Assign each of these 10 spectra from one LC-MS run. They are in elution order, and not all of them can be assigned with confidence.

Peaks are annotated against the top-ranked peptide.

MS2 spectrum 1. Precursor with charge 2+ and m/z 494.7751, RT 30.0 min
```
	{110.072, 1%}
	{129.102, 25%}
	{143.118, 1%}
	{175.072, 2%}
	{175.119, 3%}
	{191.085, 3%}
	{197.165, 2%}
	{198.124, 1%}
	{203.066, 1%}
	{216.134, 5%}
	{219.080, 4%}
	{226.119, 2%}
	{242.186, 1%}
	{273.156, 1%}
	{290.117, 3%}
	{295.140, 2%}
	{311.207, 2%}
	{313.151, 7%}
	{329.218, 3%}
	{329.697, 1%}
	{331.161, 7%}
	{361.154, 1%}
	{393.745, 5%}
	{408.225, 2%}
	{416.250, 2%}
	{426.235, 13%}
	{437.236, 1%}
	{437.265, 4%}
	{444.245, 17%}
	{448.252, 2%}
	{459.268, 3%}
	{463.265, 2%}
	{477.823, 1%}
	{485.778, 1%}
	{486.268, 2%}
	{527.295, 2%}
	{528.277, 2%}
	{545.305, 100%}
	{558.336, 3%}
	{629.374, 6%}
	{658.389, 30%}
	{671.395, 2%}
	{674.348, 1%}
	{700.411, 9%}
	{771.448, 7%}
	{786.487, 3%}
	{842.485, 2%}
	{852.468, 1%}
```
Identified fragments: {"175.072": "a2", "175.119": "y1", "198.124": "int SK-H2O", "203.066": "b2", "216.134": "int SK", "242.186": "int KL", "273.156": "y5(2+)", "311.207": "int SKL-H2O", "313.151": "b3-H2O", "329.218": "int SKL", "329.697": "y6(2+)", "331.161": "b3", "393.745": "y7(2+)", "416.250": "a4", "426.235": "b4-H2O", "437.265": "y8(2+)", "444.245": "b4", "448.252": "y4", "527.295": "y5-H2O", "528.277": "y5-NH3", "545.305": "y5", "658.389": "y6", "786.487": "y7"}
Top candidate: DSKLPSSVR, probability 0.95
Source protein: WD repeat-containing protein 37 (WDR37, Q9Y2I8)
Position in protein: 47-55

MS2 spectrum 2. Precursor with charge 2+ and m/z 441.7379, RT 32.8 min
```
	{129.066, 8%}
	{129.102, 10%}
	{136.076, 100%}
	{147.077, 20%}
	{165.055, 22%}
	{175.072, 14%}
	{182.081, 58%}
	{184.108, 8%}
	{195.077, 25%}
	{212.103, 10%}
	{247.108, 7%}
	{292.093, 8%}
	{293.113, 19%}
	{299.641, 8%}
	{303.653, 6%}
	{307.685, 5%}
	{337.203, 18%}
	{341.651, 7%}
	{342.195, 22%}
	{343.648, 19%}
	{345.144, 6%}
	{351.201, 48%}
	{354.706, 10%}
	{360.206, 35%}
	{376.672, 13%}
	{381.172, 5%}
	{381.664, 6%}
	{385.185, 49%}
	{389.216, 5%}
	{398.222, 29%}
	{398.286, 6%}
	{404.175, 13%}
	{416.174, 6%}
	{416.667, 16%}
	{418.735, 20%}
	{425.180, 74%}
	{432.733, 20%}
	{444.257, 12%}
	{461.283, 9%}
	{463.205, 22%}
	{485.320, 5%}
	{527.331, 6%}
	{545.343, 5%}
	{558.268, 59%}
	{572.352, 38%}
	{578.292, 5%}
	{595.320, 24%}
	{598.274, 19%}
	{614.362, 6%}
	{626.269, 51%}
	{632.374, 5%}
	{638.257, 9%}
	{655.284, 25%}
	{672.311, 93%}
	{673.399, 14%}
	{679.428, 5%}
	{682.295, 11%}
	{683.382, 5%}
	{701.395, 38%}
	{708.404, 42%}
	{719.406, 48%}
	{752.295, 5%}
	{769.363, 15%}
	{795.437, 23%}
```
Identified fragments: {"136.076": "imm. Y", "147.077": "a2", "175.072": "b2", "182.081": "y1", "293.113": "y2-H2O", "342.195": "b6-H2O(2+)", "351.201": "b6(2+)", "354.706": "y5(2+)", "389.216": "y6-H2O(2+)", "398.222": "y6(2+)", "398.286": "int IRK", "432.733": "precursor-H2O(2+)", "444.257": "b4", "485.320": "int SIRK", "527.331": "int IRKE", "572.352": "b5", "578.292": "y4-NH3", "595.320": "y4", "673.399": "a6", "683.382": "b6-H2O", "701.395": "b6", "708.404": "y5", "795.437": "y6"}
Top candidate: SSIRKEY, probability 0.90

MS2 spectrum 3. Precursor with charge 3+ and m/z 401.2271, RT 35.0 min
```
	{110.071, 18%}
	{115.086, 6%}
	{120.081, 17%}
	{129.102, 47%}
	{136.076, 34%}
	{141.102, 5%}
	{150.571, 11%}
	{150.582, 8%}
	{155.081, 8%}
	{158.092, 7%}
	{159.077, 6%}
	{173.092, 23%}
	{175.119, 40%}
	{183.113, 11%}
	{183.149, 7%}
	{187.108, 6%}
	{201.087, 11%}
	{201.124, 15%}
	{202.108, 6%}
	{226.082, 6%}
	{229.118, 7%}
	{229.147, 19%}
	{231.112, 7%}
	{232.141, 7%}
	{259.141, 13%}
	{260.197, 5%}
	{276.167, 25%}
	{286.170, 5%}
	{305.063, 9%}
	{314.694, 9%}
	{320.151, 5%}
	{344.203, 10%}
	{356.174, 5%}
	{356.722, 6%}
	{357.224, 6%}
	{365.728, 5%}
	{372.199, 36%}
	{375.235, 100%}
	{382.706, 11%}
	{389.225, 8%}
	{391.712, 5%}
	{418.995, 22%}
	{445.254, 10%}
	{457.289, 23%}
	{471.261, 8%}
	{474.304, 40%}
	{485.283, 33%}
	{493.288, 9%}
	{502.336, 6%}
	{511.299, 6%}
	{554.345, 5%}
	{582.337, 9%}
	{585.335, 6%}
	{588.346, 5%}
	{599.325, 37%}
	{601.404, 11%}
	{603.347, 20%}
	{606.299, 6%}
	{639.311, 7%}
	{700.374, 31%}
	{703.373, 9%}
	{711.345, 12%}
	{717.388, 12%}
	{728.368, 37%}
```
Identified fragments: {"158.092": "y1-NH3", "159.077": "int SA", "175.119": "y1", "183.113": "int VT-H2O", "201.124": "int VT", "229.118": "int EV", "259.141": "y2-NH3", "276.167": "y2", "344.203": "a4", "356.174": "b7-NH3(2+)", "357.224": "y3-H2O", "372.199": "b4", "375.235": "y3", "457.289": "a5", "474.304": "y4", "485.283": "b5", "585.335": "y5-H2O", "599.325": "b6", "603.347": "y5", "700.374": "a7", "711.345": "b7-NH3", "717.388": "y6", "728.368": "b7"}
Top candidate: GRSAINEVVTR, probability 0.99
Source protein: Large ribosomal subunit protein eL31 (RPL31, P62899)
Position in protein: 13-23

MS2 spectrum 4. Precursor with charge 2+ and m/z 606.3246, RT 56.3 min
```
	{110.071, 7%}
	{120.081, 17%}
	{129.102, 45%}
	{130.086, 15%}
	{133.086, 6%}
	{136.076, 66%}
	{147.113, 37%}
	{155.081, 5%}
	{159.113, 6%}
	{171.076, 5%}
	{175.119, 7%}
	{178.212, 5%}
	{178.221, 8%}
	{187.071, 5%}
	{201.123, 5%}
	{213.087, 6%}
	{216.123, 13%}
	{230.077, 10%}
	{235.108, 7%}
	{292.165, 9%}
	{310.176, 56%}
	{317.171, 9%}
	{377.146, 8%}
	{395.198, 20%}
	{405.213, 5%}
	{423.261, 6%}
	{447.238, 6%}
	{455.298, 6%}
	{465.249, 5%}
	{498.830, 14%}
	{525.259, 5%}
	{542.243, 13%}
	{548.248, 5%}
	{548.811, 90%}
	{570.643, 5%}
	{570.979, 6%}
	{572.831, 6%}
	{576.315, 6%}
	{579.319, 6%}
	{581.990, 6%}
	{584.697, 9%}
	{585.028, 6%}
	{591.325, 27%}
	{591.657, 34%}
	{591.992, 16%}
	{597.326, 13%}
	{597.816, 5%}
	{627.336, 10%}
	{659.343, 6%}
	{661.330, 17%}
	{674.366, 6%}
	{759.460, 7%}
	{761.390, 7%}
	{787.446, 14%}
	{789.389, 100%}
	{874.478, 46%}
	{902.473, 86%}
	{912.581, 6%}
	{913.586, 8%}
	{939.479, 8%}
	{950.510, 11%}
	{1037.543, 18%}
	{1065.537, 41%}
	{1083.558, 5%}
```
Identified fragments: {"120.081": "imm. F", "129.102": "y1-H2O", "130.086": "y1-NH3", "136.076": "imm. Y", "147.113": "y1", "235.108": "a2", "292.165": "y2-H2O", "310.176": "y2", "395.198": "b6(2+)", "405.213": "int QIY", "423.261": "y3", "548.248": "b4", "548.811": "y8(2+)", "597.816": "precursor-NH3(2+)", "661.330": "b5", "761.390": "a6", "789.389": "b6", "874.478": "a7", "902.473": "b7", "1037.543": "a8", "1065.537": "b8"}
Top candidate: DFREIQIYK, probability 0.95
Source protein: Apolipoprotein B-100 (APOB, P04114)
Position in protein: 3764-3772

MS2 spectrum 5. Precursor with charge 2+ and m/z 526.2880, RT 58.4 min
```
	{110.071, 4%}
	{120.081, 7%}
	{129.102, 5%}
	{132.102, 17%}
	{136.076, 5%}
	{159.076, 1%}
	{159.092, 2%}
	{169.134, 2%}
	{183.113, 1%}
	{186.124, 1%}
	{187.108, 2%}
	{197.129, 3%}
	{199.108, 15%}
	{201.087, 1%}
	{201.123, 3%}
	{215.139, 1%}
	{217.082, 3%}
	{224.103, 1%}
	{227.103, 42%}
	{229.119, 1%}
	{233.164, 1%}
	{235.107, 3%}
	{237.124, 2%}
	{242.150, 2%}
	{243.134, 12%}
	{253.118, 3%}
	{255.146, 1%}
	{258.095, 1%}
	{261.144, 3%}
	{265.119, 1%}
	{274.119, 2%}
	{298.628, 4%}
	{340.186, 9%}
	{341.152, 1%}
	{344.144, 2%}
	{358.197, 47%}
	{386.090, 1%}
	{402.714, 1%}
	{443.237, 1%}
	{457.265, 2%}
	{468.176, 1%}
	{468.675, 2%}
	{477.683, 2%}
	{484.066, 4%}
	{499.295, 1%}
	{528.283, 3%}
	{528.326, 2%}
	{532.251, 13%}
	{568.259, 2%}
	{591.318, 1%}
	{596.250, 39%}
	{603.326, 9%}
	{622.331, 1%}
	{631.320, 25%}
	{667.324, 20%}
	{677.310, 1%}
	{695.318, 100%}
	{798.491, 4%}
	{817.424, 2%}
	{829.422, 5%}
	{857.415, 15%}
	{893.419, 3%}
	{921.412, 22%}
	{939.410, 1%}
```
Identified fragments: no assignments
Top candidate: unassigned

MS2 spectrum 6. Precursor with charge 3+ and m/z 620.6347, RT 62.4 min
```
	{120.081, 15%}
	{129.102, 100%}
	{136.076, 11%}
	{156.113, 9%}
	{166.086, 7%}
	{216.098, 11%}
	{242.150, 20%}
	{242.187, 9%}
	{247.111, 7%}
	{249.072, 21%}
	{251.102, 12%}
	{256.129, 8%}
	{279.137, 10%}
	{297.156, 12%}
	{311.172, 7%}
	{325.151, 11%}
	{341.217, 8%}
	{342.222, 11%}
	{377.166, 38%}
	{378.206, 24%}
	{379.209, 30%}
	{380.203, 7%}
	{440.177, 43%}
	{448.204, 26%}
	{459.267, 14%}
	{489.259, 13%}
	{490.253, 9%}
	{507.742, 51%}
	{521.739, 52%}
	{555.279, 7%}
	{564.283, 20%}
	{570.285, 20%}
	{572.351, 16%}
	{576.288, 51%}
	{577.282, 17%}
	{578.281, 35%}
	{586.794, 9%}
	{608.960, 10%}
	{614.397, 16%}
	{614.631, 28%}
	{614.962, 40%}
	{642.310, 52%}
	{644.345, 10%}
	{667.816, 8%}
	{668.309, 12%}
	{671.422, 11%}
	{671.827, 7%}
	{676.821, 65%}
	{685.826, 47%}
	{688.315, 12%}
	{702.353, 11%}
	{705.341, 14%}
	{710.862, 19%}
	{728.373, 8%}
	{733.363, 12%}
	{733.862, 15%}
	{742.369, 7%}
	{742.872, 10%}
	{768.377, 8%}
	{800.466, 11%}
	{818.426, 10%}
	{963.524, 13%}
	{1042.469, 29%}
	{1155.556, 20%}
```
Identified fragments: {"120.081": "imm. F", "129.102": "b2(2+)", "136.076": "imm. Y", "216.098": "int QS", "242.150": "int QL", "490.253": "y4", "521.739": "b8(2+)", "577.282": "y5", "578.281": "b9(2+)", "614.631": "precursor-H2O(3+)", "614.962": "precursor-NH3(3+)", "642.310": "b10(2+)", "676.821": "b11-H2O(2+)", "685.826": "b11(2+)", "688.315": "y6-NH3", "705.341": "y6", "818.426": "y7", "1042.469": "b8", "1155.556": "b9"}
Top candidate: KKDFEYCQLQSKVED, probability 0.90
Source protein: Myosin-3 (MYH3, P11055)
Position in protein: 1083-1097
Probably mixed in: DYYEVLGVQR (2+, m/z 621.31): y4 459.267, y5 572.351, y6 671.422, y7 800.466, y8 963.524

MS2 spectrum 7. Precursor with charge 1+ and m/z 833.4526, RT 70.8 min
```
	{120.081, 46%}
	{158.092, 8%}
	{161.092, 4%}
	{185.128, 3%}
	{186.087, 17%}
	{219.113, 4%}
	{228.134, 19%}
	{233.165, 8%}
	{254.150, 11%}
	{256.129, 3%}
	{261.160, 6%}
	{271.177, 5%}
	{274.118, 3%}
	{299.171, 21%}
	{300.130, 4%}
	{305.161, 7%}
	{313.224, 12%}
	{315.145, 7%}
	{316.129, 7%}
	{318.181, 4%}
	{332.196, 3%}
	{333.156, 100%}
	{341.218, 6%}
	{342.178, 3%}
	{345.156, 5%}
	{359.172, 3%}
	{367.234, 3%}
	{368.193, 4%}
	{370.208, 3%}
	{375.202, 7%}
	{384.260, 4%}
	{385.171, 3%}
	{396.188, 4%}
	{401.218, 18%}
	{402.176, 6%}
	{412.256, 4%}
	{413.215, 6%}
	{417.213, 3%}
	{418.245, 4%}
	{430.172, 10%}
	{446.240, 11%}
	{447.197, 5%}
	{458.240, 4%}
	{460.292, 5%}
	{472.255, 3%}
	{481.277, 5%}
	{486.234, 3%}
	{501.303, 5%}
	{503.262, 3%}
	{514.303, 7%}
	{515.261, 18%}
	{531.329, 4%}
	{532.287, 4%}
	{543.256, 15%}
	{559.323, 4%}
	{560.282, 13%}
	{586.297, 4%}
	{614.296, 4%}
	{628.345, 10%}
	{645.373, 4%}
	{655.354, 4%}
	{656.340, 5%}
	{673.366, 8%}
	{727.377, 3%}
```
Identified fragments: {"120.081": "imm. F", "158.092": "a2", "161.092": "y2", "185.128": "int LA", "186.087": "b2", "219.113": "int AF", "228.134": "int IGG", "233.165": "int FI-CO", "261.160": "int FI", "299.171": "int GGLA", "305.161": "a3", "318.181": "int FIG", "332.196": "int AFI", "333.156": "b3", "341.218": "int IGGL", "375.202": "int FIGG", "418.245": "a4", "446.240": "b4", "486.234": "b5-NH3", "501.303": "y6", "503.262": "b5", "532.287": "a6", "543.256": "b6-NH3", "560.282": "b6", "645.373": "a7", "655.354": "b7-H2O", "656.340": "b7-NH3", "673.366": "b7", "727.377": "b8-NH3"}
Top candidate: NAFIGGLAA, probability 0.95
Source protein: Ubiquitin-like modifier-activating enzyme 1 (UBA1, P22314)
Position in protein: 398-406

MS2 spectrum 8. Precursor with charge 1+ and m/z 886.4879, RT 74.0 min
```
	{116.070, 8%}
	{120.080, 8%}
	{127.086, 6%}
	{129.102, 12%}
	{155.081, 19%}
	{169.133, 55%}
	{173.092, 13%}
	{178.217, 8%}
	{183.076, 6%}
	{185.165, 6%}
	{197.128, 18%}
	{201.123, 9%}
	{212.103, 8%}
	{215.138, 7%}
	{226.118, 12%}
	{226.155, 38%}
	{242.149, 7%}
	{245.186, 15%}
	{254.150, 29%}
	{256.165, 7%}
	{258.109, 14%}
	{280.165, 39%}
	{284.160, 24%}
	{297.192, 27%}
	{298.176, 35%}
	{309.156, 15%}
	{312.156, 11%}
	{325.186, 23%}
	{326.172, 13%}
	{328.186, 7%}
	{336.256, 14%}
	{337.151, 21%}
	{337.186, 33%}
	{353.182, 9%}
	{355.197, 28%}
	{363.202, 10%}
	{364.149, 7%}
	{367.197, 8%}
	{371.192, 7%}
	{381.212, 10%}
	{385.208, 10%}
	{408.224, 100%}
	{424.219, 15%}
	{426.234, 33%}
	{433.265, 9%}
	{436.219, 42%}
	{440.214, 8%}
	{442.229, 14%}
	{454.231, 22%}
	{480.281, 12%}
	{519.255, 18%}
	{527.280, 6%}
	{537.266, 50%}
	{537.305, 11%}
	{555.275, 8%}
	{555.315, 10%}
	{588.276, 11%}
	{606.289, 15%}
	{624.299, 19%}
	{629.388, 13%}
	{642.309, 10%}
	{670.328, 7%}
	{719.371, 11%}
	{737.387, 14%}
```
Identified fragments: {"173.092": "a2", "226.118": "int AGP", "245.186": "y2", "254.150": "int GPV", "258.109": "b3", "280.165": "int PVT-H2O", "298.176": "int PVT", "325.186": "int AGPV", "337.151": "b4-H2O", "355.197": "int GPVT", "385.208": "int PVTS", "426.234": "a5", "433.265": "y4", "436.219": "b5-H2O", "454.231": "b5", "527.280": "a6", "537.266": "b6-H2O", "555.275": "b6", "624.299": "b7-H2O", "629.388": "y6", "642.309": "b7", "737.387": "b8-H2O"}
Top candidate: EAGPVTSLL, probability 0.90
Source protein: WD repeat-containing protein 72 (WDR72, Q3MJ13)
Position in protein: 508-516

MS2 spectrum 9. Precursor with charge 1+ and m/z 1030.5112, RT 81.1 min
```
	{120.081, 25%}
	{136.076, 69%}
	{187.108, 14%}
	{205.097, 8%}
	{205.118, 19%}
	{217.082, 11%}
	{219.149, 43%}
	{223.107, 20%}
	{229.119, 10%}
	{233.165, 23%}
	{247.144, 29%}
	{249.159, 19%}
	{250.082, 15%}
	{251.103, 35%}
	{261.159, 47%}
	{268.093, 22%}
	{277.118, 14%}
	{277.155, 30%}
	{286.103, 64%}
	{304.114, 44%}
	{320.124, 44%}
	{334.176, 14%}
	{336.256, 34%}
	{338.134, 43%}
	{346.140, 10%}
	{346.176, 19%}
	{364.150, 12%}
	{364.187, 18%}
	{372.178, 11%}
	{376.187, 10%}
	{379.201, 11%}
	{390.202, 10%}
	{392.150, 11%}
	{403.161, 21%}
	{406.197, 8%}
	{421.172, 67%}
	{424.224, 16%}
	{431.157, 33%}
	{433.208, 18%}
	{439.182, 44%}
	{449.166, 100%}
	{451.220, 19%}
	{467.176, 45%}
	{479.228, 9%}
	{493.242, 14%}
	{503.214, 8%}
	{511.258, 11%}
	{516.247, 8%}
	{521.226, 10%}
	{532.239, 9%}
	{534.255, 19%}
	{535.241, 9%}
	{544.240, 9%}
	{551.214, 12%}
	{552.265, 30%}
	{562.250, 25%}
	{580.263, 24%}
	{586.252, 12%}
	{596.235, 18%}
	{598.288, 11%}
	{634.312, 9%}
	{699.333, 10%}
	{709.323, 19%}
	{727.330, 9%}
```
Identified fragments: {"120.081": "imm. F", "136.076": "imm. Y", "187.108": "y2-H2O", "205.118": "y2", "217.082": "b2", "304.114": "b3", "320.124": "int SSY-H2O", "334.176": "int FVS", "338.134": "int SSY", "346.176": "int SYI-H2O", "364.187": "int SYI", "424.224": "int YIF", "439.182": "a4", "449.166": "b4-H2O", "451.220": "int SSYI", "467.176": "b4", "511.258": "int SYIF", "552.265": "a5", "562.250": "b5-H2O", "580.263": "b5", "699.333": "a6", "709.323": "b6-H2O", "727.330": "b6"}
Top candidate: ESSYIFVSV, probability 0.95
Source protein: Phosphatidylinositol 4,5-bisphosphate 3-kinase catalytic subunit alpha isoform (PIK3CA, P42336)
Position in protein: 65-73

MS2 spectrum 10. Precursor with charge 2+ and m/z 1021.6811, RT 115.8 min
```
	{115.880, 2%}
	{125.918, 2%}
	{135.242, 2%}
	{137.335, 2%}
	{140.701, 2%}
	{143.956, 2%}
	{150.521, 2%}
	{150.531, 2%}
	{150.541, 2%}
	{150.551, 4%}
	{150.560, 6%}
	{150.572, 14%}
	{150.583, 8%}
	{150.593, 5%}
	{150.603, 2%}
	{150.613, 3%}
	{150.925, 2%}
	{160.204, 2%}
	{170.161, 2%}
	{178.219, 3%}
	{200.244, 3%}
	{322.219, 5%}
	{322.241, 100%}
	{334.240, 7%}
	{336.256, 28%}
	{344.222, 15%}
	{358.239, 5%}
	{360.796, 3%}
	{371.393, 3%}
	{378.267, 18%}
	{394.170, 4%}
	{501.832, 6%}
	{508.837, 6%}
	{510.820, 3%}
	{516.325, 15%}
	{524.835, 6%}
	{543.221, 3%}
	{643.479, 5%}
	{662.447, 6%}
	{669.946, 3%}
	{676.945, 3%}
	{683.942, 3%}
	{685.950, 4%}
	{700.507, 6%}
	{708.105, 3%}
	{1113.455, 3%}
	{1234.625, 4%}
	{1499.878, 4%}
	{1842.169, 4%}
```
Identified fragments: no assignments
Top candidate: unassigned

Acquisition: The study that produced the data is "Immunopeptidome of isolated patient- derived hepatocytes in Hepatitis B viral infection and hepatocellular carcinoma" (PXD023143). Source organism: Homo sapiens. HLA-I immunoprecipitation from isolated hepatocytes; peptides eluted with 0.15% TFA, 10 kDa filtered, C18/HLB desalted; nanoLC (50 cm C18, 2 h gradient) on Orbitrap Fusion Lumos, positive mode, DDA with HCD fragmentation. Sample conditions: extract: HLA-I bound peptides (immunoprecipitation). Protease: none. Instrument and fragmentation method: Orbitrap Fusion Lumos, HCD.